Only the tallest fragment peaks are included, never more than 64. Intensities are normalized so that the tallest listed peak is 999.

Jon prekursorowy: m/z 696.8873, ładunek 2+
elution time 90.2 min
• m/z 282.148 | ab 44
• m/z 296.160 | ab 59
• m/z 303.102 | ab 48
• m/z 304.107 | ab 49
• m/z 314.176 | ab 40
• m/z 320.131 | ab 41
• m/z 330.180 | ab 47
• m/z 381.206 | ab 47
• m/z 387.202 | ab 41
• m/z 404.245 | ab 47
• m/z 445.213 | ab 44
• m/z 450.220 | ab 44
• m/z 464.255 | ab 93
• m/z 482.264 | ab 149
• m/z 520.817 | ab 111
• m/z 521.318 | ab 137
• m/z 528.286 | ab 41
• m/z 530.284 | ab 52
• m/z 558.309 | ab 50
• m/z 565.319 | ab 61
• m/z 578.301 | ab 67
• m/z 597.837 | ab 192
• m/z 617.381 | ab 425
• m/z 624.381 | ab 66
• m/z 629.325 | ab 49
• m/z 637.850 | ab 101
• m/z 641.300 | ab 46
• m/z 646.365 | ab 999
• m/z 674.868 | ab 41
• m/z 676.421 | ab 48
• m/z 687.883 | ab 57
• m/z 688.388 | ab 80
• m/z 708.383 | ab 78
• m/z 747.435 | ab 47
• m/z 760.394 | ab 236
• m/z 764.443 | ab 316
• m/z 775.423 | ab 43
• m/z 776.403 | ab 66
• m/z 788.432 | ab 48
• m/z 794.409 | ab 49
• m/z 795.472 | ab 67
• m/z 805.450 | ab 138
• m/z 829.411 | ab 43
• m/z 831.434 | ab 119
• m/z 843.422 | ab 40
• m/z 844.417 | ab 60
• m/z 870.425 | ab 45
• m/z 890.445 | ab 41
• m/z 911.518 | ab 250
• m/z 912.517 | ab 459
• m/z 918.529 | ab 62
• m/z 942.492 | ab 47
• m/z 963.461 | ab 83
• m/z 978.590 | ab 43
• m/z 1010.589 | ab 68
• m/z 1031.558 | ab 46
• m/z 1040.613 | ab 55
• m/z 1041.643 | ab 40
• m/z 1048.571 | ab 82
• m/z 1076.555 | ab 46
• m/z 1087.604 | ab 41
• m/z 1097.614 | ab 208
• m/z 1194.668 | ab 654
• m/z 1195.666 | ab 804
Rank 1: TPPSVFFPVFVR
Estimated confidence: high
Theoretical neutral mass: 1391.7602 Da
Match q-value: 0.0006
Neutral mass: 1391.760 Da
Assignments: b3 (296.160) | b5-H2O (464.255) | b5 (482.264) | int. PPSVF (528.286) | int. PSVFF (578.301) | y10++ (597.837) | y5 (617.381) | b6 (629.325) | y11-NH3++ (637.850) | y11++ (646.365) | prec-H2O++ (687.883) | prec-H2O++ isotope (688.388) | y6 (764.443) | b7 (776.403) | y7 (911.518) | y8 (1010.589) | y9 (1097.614) | y10 (1194.668) | y10 isotope (1195.666)

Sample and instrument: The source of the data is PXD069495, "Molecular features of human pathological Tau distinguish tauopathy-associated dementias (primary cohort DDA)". The sample originates from Homo sapiens. Experimental condition: material: cerebral cortex; clinical group: chronic traumatic encephalopathy; extract: sarkosyl-insoluble fraction. Digest: trypsin. Acquisition instrument: timsTOF Pro.